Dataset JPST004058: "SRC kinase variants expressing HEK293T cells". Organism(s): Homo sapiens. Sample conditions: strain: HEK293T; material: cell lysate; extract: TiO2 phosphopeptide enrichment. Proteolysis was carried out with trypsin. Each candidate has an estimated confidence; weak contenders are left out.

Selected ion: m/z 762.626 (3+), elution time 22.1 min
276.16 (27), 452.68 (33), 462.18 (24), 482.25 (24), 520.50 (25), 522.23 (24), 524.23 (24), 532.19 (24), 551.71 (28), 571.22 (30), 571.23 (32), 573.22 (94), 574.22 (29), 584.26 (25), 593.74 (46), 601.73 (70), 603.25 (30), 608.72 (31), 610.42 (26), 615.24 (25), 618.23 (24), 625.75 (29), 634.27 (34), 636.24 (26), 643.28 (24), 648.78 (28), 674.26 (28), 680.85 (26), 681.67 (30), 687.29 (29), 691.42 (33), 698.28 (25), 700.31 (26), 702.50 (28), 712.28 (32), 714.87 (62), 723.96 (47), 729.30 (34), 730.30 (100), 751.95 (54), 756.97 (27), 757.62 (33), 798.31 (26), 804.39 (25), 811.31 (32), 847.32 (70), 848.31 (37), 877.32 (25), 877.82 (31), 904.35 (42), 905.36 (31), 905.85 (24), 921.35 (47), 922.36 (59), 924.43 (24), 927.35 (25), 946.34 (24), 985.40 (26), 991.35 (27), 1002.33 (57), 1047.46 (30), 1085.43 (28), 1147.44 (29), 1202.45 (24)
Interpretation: NM[Oxidation]GGPYGGGNYGPGGSGGS[Phospho]GGYGGR
Probability: 65%
Other contenders: NM[Oxidation]GGPYGGGNYGPGGSGGSGGY[Phospho]GGR 25%
The site of the modification is ambiguous.
Measured neutral mass: 2284.856 Da
Identified fragments, assuming the first: 847.32 = y9 | 991.35 = y11 | 573.22 = y13++ | 1202.45 = y14 | 601.73 = y14++ | 636.24 = b6 | 921.35 = b10 | 1047.46 = y13-H3PO4 | 524.23 = y13-H3PO4++ | 634.27 = y15-H3PO4++ | 674.26 = y15-H2O++ | 618.23 = b6-H2O